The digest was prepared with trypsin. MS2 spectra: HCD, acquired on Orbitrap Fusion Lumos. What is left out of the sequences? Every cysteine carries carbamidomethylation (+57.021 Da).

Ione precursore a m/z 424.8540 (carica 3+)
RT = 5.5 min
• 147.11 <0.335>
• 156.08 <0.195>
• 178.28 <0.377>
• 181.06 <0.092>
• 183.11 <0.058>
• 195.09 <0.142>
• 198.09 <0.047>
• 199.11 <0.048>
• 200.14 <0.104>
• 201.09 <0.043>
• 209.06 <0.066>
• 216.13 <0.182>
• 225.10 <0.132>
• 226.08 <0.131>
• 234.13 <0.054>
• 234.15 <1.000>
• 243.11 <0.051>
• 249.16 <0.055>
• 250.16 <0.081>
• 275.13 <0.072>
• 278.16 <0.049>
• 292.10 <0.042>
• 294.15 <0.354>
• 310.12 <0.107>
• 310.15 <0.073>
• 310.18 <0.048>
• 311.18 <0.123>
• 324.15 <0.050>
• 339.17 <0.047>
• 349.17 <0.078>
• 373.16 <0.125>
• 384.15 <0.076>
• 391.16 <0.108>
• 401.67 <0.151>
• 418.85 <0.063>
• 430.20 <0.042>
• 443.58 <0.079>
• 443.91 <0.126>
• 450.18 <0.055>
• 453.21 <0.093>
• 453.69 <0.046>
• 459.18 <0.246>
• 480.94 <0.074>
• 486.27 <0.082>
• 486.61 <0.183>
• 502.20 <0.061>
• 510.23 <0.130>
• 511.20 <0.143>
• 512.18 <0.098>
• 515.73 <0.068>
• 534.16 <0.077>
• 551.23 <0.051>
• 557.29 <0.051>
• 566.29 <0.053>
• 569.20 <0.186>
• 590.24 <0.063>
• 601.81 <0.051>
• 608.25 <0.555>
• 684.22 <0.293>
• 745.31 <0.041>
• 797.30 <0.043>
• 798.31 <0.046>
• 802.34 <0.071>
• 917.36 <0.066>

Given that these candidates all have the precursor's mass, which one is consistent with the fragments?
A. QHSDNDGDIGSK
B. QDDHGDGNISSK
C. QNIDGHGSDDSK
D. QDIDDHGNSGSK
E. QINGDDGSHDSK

Select C (QNIDGHGSDDSK). Matched b and y ions per candidate: 2 for A, 2 for B, 13 for C, 3 for D and 7 for E.

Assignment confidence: 99%
Assignments:
147.11: y1
195.09: internal GH
216.13: y2-H2O
225.10: b2-H2O
226.08: b2-NH3
234.15: y2
243.11: b2
310.12: internal DGH
324.15: b6-H2O^2
339.17: b3-NH3
349.17: y3
373.16: y7^2
401.67: y8^2
418.85: parent-H2O^3
450.18: y9-H2O^2
453.21: b4-H2O
453.69: b9-H2O^2
459.18: y9^2
510.23: b5-H2O
511.20: b10-H2O^2
515.73: y10^2
551.23: y5
590.24: y6-H2O
608.25: y6
745.31: y7
802.34: y8
917.36: y9